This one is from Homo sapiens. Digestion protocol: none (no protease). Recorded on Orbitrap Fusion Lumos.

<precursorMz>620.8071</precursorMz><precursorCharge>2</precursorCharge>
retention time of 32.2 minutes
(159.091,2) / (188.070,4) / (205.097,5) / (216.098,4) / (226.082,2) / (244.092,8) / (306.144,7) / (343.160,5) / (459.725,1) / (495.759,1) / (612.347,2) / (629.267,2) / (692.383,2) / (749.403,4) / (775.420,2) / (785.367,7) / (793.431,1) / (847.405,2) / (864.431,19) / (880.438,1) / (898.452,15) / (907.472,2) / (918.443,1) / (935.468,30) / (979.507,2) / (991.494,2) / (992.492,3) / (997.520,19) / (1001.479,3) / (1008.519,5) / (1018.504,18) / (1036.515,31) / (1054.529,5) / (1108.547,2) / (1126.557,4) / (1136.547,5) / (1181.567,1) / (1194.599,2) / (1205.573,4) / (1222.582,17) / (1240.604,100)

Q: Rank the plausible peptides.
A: NEVIRHDATW
Certainty: very strong, 99%

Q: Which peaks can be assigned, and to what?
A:
- precursor, 1240.604
- b9, 1036.515
- b8, 935.468
- y8, 997.520
- b7, 864.431
- b9-H2O, 1018.504
- y7, 898.452
- b2, 244.092
- y2, 306.144
- y6, 785.367
- b3, 343.160
- a9, 1008.519
- y1, 205.097
- y9, 1126.557
- b6, 749.403
- a2, 216.098
- imm W, 159.091
- a8, 907.472
- b5, 612.347
- b7-NH3, 847.405
- y9-H2O, 1108.547
- y5, 629.267
- b2-H2O, 226.082
- y8-H2O, 979.507
- b8-NH3, 918.443
- b8-NH3(2+), 459.725
- y7-H2O, 880.438

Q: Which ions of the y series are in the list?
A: y1, y2, y5, y6, y7, y8 and y9.

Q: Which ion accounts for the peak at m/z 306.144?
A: For m/z 306.144, the assignment is y2: the last 2 residues (TW), charge 1+.